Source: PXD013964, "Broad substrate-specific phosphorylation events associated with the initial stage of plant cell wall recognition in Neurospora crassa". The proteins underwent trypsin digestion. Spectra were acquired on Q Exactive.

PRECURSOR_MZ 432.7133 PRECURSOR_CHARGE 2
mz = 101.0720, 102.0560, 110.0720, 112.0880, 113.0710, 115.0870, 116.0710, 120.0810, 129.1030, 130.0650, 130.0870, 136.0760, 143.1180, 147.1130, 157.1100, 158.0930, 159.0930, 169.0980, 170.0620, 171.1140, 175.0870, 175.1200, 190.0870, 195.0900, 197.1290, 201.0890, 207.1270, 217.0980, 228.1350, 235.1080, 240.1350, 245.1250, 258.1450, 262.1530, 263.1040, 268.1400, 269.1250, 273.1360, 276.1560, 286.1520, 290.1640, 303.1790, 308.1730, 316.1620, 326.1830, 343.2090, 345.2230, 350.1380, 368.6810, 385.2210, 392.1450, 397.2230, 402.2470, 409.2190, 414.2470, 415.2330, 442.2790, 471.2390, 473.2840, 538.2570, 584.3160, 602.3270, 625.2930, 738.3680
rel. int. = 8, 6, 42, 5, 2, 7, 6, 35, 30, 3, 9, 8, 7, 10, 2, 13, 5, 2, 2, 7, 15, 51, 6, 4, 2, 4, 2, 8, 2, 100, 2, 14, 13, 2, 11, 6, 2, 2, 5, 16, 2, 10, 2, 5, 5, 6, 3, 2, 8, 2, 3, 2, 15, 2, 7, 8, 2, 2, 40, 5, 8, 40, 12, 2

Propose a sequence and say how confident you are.
1. DFEAVQR (confidence 0.99)

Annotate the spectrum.
175.12 (y1), 303.18 (y2), 402.25 (y3), 473.28 (y4), 602.33 (y5), 263.10 (b2), 392.15 (b3), 157.11 (y1-H2O), 158.09 (y1-NH3), 286.15 (y2-NH3), 385.22 (y3-NH3), 584.32 (y5-H2O), 235.11 (a2), 143.12 (internal AV-CO), 171.11 (internal AV), 201.09 (internal EA), 228.14 (internal VQ), 101.07 (immonium Q), 102.06 (immonium E), 112.09 (immonium R-NH3), 120.08 (immonium F)

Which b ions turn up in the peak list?
b2 and b3.

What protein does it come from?
Heat shock protein STI1 (NCU00714, Q7SET2), residues 111 to 117.

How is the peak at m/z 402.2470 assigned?
The signal at m/z 402.2470 is annotated y3: the last 3 residues (VQR), charge 1+.